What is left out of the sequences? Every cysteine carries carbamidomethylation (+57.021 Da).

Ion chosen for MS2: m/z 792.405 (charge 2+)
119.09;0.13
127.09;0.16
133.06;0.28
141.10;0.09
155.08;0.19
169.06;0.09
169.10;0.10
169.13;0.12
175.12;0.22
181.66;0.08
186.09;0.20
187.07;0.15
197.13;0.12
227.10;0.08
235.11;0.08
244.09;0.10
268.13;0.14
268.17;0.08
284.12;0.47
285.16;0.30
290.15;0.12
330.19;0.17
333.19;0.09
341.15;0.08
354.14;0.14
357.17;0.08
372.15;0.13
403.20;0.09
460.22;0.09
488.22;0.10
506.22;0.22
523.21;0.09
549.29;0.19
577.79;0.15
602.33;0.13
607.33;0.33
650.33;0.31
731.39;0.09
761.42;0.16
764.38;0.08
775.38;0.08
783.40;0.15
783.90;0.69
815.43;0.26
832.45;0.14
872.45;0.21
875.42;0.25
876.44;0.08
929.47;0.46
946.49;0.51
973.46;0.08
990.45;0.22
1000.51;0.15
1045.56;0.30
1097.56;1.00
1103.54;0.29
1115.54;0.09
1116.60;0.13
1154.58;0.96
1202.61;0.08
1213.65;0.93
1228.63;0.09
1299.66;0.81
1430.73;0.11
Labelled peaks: 175.12 [y1] | 602.33 [y6] | 875.42 [y9] | 990.45 [y10] | 1103.54 [y11] | 1202.61 [y12] | 1299.66 [y13] | 650.33 [y13^2+] | 186.09 [b2] | 285.16 [b3] | 169.06 [b2-NH3] | 268.13 [b3-NH3] | 783.40 [prec-H2O^2+] | 783.90 [prec-NH3^2+]
Leading candidate: QGVPVLDGTDAEGVAR - almost certain
From protein: Transketolase (tkt, P9WG25)
Protein's organism: Mycobacterium tuberculosis

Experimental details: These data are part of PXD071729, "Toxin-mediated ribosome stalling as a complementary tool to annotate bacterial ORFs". Material from Mycobacterium tuberculosis H37Rv was analysed. The enzyme used for digestion was trypsin. Mass spectrometer: Orbitrap Eclipse.